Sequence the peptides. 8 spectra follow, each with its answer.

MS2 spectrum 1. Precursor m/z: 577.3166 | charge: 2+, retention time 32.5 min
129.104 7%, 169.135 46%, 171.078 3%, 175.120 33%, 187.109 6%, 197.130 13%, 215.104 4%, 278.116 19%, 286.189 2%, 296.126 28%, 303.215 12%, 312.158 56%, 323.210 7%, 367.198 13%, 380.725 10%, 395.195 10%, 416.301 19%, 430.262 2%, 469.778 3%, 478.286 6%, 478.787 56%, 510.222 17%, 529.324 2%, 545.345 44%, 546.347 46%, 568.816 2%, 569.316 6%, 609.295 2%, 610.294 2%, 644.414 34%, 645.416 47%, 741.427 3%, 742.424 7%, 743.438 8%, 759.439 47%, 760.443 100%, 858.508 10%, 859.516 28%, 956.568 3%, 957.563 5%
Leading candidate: (-17.03)-QSPVDVELKR, probability 99%
Fragment assignments: 312.158 internal-PVD | 759.439 y(6)+ | 545.345 y(4)+ | 644.414 y(5)+ | 175.120 y(1)+ | 296.126 b(3)+ | 278.116 b(3)-H2O+ | 416.301 y(3)+ | 510.222 b(5)+ | 367.198 a(4)+ | 303.215 y(2)+ | 395.195 b(4)+ | 858.508 y(7)+ | 478.286 y(8)++ | 741.427 y(6)-H2O+ | 171.078 a(2)+ | 286.189 y(2)-NH3+ | 609.295 b(6)+

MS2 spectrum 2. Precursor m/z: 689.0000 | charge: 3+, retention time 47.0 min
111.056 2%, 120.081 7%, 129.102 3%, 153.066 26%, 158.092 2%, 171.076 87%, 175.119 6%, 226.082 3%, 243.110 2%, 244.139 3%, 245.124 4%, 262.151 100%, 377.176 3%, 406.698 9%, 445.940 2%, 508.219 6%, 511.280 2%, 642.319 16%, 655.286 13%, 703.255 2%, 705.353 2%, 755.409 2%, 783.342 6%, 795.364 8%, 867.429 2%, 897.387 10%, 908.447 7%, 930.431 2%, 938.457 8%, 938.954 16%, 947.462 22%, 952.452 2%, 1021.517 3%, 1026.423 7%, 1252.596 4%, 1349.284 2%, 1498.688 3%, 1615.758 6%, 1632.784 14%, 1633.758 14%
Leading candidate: (+42.01)-EQIREDILENQFMDSR, probability 90%
Fragment assignments: 262.151 y(2)+ | 947.462 y(15)++ | 938.954 y(15)-NH3++ | 655.286 y(5)+ | 897.387 y(7)+ | 795.364 b(6)-H2O+ | 938.457 y(15)-H2O++ | 908.447 b(7)-H2O+ | 1026.423 y(8)+ | 120.081 imm(F) | 783.342 y(6)+ | 175.119 y(1)+ | 508.219 y(4)+ | 1252.596 y(10)+ | 245.124 y(2)-NH3+ | 377.176 y(3)+ | 1021.517 b(8)-H2O+ | 244.139 y(2)-H2O+ | 158.092 y(1)-NH3+ | 243.110 internal-NQ

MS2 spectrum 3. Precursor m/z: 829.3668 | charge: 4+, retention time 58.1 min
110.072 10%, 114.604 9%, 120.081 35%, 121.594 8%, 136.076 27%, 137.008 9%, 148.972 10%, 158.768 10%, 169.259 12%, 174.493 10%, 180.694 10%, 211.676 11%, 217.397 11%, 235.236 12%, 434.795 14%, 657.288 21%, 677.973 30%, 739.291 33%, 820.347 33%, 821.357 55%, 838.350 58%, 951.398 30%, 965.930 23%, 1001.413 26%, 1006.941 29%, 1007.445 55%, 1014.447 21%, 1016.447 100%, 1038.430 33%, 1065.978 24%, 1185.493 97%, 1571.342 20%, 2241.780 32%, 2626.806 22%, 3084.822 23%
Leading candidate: HEDVEEVYVYLMHNGNTVFSMYSYEMK, probability 90%
Fragment assignments: 1185.493 y(9)+ | 838.350 b(7)+ | 1007.445 b(17)-NH3++ | 120.081 imm(F) | 820.347 y(6)+ | 739.291 b(6)+ | 1038.430 y(8)+ | 951.398 y(7)+ | 1006.941 b(17)-H2O++ | 136.076 imm(Y) | 1001.413 b(8)+ | 657.288 y(5)+ | 110.072 imm(H)

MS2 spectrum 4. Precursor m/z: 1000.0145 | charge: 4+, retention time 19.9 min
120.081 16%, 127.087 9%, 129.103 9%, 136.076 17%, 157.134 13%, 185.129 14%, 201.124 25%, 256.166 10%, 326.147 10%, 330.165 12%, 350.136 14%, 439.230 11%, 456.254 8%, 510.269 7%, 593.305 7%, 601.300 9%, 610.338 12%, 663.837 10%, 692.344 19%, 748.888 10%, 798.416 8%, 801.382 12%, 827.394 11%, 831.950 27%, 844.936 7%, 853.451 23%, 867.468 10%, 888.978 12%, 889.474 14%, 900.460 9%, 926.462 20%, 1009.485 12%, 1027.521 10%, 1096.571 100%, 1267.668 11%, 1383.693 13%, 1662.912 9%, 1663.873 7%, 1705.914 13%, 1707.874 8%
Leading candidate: AIAANEADAVTLDAGLVYDAYLAPNNLK(+43.01)PVVAEFYGSK, probability 90%
Fragment assignments: 1096.571 y(10)+ | 201.124 internal-VT | 853.451 y(15)++ | 926.462 b(10)+ | 136.076 imm(Y) | 120.081 imm(F) | 889.474 y(16)++ iso1 | 350.136 internal-YDA | 185.129 b(2)+ | 1705.914 y(15)+ | 1383.693 b(15)+ | 157.134 a(2)+ | 1009.485 b(11)-H2O+ | 801.382 y(7)+ | 888.978 y(16)++ | 610.338 internal-PNNLK(+43.01) | 330.165 internal-TLD | 439.230 internal-PNNL | 827.394 b(9)+ | 1267.668 y(11)+ | 256.166 b(3)+ | 326.147 internal-PNN | 1027.521 b(11)+ | 900.460 y(8)+ | 129.103 y(1)-H2O+ | 601.300 y(5)+ | 844.936 y(15)-NH3++

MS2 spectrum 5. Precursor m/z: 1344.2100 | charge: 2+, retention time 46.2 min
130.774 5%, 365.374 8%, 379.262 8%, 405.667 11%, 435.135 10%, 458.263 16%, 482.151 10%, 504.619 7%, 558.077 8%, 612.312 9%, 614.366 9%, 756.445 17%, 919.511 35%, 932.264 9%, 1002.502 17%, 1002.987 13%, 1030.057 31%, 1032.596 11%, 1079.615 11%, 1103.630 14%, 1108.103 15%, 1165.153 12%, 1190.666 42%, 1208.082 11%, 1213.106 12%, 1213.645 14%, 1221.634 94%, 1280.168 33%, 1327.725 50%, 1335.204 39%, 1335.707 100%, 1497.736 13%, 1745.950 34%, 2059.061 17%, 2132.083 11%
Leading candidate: GSTNLGVNQAGFTLHSAIYAARPDVK, probability 90%
Fragment assignments: 1335.707 prec-NH3++ | 1221.634 b(24)++ | 1327.725 y(12)+ | 1190.666 y(11)+ | 1335.204 prec-H2O++ | 919.511 y(8)+ | 1745.950 y(16)+ | 1030.057 y(19)++ | 756.445 y(7)+ | 2059.061 y(19)+ | 458.263 y(4)+ | 1108.103 y(21)++ | 1103.630 y(10)+ | 1497.736 b(15)+ | 1213.106 b(24)-NH3++ | 1032.596 y(9)+ | 614.366 y(5)+ | 612.312 b(7)-NH3+

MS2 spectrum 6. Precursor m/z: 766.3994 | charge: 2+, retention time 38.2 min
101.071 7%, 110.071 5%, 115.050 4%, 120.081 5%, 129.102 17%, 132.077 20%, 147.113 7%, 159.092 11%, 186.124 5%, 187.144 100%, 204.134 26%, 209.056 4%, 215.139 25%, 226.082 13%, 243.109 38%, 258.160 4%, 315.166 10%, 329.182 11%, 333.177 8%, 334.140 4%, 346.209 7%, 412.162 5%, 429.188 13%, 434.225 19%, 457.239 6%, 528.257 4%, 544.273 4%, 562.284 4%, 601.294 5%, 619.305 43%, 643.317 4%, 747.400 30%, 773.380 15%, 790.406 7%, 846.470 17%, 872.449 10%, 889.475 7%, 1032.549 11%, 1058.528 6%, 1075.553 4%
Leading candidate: TINQWVK(+43.01)GQTEGK, probability 98%
Fragment assignments: 187.144 a(2)+ | 619.305 y(6)+ | 243.109 internal-NQ | 204.134 y(2)+ | 215.139 b(2)+ | 434.225 y(4)+ | 129.102 y(1)-H2O+ | 773.380 y(7)-NH3+ | 429.188 internal-NQW | 329.182 b(3)+ | 159.092 imm(W) | 872.449 y(8)-NH3+ | 315.166 y(3)-H2O+ | 333.177 y(3)+ | 101.071 imm(Q) | 147.113 y(1)+ | 790.406 y(7)+ | 889.475 y(8)+ | 457.239 b(4)+ | 1058.528 y(9)-NH3+ | 186.124 y(2)-H2O+ | 601.294 y(6)-H2O+ | 1075.553 y(9)+ | 544.273 y(5)-H2O+ | 562.284 y(5)+ | 643.317 b(5)+ | 528.257 internal-NQWV

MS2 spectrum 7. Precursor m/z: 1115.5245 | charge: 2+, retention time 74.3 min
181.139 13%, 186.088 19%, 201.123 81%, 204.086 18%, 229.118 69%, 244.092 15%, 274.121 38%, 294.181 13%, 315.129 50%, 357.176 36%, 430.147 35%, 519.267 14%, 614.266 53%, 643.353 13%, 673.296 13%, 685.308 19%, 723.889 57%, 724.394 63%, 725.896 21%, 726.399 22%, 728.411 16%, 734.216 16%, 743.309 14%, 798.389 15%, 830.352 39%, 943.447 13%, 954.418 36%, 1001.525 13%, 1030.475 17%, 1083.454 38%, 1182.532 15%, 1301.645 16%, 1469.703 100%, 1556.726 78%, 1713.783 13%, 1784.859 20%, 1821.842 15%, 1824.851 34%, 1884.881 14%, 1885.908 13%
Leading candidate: ANEMNISPASLASLYEEDFK selected as M+1, probability 85% / anything else, probability 15%
Fragment assignments: 1469.703 y(13)+ | 1556.726 y(14)+ | 315.129 b(3)+ | 830.352 y(6)+ | 186.088 b(2)+ | 1030.475 y(8)+ | 1301.645 y(11)+ | 1182.532 b(12)-NH3+ | 743.309 b(7)-NH3+ | 943.447 y(7)+ | 294.181 y(2)+ | 673.296 b(6)+

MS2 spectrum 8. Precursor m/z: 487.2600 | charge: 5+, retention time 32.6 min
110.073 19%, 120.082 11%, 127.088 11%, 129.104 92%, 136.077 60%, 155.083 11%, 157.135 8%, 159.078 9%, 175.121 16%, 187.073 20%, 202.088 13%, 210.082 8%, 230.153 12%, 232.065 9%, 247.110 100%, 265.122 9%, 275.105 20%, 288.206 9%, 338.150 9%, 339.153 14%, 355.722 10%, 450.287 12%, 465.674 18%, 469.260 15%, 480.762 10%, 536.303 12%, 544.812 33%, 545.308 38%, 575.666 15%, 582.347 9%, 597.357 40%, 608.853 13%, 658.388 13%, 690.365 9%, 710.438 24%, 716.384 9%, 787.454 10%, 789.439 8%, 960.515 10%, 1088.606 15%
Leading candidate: EYGETKGPGPTVKPSGHLFFRK, probability 90%
Fragment assignments: 129.104 y(1)-H2O+ | 136.077 imm(Y) | 597.357 y(4)+ | 544.812 y(9)++ | 710.438 y(5)+ | 275.105 b(2)-H2O+ | 110.073 imm(H) | 575.666 y(16)+++ | 1088.606 y(9)+ | 658.388 y(11)++ | 608.853 y(10)++ | 450.287 y(3)+ | 536.303 y(9)-NH3++ | 120.082 imm(F) | 355.722 y(5)++ | 265.122 a(2)+

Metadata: The sample was obtained from Homo sapiens. Protein digestion was performed with trypsin. MS/MS fragmentation: HCD.